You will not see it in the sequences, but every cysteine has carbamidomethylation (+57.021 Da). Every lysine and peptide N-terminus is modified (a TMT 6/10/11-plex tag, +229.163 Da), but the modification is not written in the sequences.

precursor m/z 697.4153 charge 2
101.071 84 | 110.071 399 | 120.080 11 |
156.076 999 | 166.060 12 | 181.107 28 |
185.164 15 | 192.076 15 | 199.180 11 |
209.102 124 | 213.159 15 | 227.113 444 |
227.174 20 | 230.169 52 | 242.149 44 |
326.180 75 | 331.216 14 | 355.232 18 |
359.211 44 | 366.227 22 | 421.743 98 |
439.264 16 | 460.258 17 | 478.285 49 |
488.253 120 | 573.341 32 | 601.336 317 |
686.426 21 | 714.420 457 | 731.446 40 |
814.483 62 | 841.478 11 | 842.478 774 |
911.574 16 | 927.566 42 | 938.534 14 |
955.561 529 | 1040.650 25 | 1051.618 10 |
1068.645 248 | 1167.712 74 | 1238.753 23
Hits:
#1 EELLQLLVAH - high
Elemental formula: C61[13C]4H109N14[15N]O18
Error: -1.4 ppm
Backbone bonds with an ion: 9 of 9
Specificity: one end was not made by the enzyme
Residues the ladder does not order: none
Ions assigned: 156.076 -> y1, 227.113 -> y2, 326.180 -> y3, 439.264 -> y4, 359.211 -> b1, 488.253 -> b2, 601.336 -> b3, 714.420 -> b4, 842.478 -> b5, 955.561 -> b6, 1068.645 -> b7, 1167.712 -> b8, 1238.753 -> b9, 209.102 -> y2-H2O, 938.534 -> b6-NH3, 1051.618 -> b7-NH3, 331.216 -> a1, 460.258 -> a2, 573.341 -> a3, 686.426 -> a4, 814.483 -> a5, 927.566 -> a6, 1040.650 -> a7, 185.164 -> internal LV-CO, 199.180 -> internal LL-CO, 213.159 -> internal LV, 227.174 -> internal LL, 242.149 -> internal LQ, 355.232 -> internal LLQ, 101.071 -> imm. Q, 110.071 -> imm. H, 230.169 -> tag ion

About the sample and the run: The biological source of the sample is Nematostella vectensis. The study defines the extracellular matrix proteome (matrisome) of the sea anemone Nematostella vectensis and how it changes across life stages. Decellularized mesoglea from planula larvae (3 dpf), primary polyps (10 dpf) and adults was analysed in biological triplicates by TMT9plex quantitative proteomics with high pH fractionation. Conditions of this sample: material: decellularized mesoglea (extracellular matrix). Protease: trypsin. The peptides were measured on Q Exactive.